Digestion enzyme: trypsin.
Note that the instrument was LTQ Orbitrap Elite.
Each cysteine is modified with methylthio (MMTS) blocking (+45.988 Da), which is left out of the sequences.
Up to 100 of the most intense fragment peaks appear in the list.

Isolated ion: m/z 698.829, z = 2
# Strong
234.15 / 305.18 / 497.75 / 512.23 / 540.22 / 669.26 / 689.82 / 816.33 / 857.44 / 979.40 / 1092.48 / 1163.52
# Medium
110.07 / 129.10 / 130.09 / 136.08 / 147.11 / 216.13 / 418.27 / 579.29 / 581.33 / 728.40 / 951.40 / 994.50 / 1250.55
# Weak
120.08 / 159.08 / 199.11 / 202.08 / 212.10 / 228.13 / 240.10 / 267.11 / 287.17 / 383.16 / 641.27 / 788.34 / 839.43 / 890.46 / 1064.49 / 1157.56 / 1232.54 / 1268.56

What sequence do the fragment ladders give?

For the precursor at m/z 698.829 in charge state 2+, the neutral mass is 1395.643 Da.

The y ladder begins at 19.018 (water plus a proton) and is read from the C-terminus:
y1 147.11: +128.09 = K
y2 234.15: +87.04 = S
y3 305.18: +71.03 = A
y4 418.27: +113.09 = L/I
y5 581.33: +163.06 = Y
y6 728.40: +147.07 = F
y7 857.44: +129.04 = E
y8 994.50: +137.06 = H
y9 1157.56: +163.06 = Y
Delta mass, final y ion to intact peptide (MH+): 239.09 = a gap (residues unknown)

b series (read from the N-terminus; start 1.007, a proton):
b? 240.10: +239.09 = a gap (residues unknown)
b? 540.22: +300.12 = a gap, perhaps H + Y, or N + W
b? 669.26: +129.04 = E
b? 816.33: +147.07 = F
b? 979.40: +163.07 = Y
b? 1092.48: +113.08 = L/I
b? 1163.52: +71.04 = A
b? 1250.55: +87.03 = S
Last b -> MH+ - H2O (whole peptide): 128.09 = K

These steps get as far as [239.09]YHEFYLASK, leaving the gaps open. L = Leu or Ile.

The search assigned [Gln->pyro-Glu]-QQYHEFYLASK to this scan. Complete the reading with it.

[Gln->pyro-Glu]-QQ weighs 239.091, for the gap of 239.09.
The peptide's calculated mass is 1395.646 Da.

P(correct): 99%
Peak identities: y1 at 147.11; y2 at 234.15; y3 at 305.18; y4 at 418.27; y5 at 581.33; y6 at 728.40; y7 at 857.44; y8 at 994.50; y8++ at 497.75; y9 at 1157.56; y9++ at 579.29; b2 at 240.10; b4 at 540.22; b5 at 669.26; b6 at 816.33; b7 at 979.40; b8 at 1092.48; b9 at 1163.52; b10 at 1250.55; y1-NH3 at 130.09; y2-H2O at 216.13; y3-H2O at 287.17; y7-H2O at 839.43; b10-H2O at 1232.54; a2 at 212.10; a4 at 512.23; a5 at 641.27; a6 at 788.34; a7 at 951.40; a8 at 1064.49; prec-H2O++ at 689.82; AS internal at 159.08; HE internal at 267.11; immonium H at 110.07; immonium F at 120.08; immonium Y at 136.08